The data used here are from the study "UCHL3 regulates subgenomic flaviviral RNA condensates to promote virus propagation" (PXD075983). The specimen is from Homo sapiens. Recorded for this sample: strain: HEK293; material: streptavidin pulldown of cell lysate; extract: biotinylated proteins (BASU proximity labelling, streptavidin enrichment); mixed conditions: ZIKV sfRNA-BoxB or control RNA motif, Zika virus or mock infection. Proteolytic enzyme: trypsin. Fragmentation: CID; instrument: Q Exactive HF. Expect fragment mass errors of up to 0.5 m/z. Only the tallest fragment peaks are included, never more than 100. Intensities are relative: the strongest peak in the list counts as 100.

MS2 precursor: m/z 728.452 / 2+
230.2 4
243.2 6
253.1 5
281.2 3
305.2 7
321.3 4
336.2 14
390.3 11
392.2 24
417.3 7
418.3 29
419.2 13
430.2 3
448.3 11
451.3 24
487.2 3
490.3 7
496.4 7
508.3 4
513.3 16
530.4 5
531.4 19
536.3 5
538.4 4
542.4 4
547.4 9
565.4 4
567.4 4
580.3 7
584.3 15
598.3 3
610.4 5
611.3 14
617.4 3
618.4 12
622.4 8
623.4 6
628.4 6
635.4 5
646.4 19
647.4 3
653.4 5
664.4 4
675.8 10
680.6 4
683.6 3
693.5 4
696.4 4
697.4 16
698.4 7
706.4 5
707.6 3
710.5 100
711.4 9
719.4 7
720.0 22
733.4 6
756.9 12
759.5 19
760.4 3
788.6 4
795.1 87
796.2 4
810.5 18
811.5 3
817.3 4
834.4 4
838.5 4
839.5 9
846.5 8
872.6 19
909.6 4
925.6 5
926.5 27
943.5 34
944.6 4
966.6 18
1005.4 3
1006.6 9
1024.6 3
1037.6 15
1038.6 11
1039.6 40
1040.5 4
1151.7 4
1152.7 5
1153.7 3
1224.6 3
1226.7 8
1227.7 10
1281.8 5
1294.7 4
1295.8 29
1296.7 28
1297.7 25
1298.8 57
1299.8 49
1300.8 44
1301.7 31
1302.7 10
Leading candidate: [+304.2071]-NAGVILAPLQR
P(correct): 99%
Modified residues: a TMTpro tag on the N-terminus | Chemical formula: C59[13C]7H115N17[15N]2O17 | Calculated monoisotopic mass: 1454.8894 Da | Species: Homo sapiens
Explained peaks: 943.5 is b(7), 926.5 is b(7)-17, 759.5 is b(5), 872.6 is b(6), 646.4 is b(4), 810.5 is y(7), 966.6 is y(9), 697.4 is y(6), 513.3 is y(4), 1037.6 is y(10), 584.3 is y(5), 618.4 is a(4), 1038.6 is y(10) M+1, 547.4 is b(3), 490.3 is b(2), 496.4 is y(4)-17, 698.4 is y(6) M+1, 628.4 is b(4)-18, 1281.8 is b(10), 925.6 is b(7)-18, 530.4 is b(3)-17, 909.6 is y(8), 944.6 is b(7) M+1, 567.4 is y(5)-17, 760.4 is b(5) M+1, 1153.7 is b(9), 647.4 is b(4) M+1, 811.5 is y(7) M+1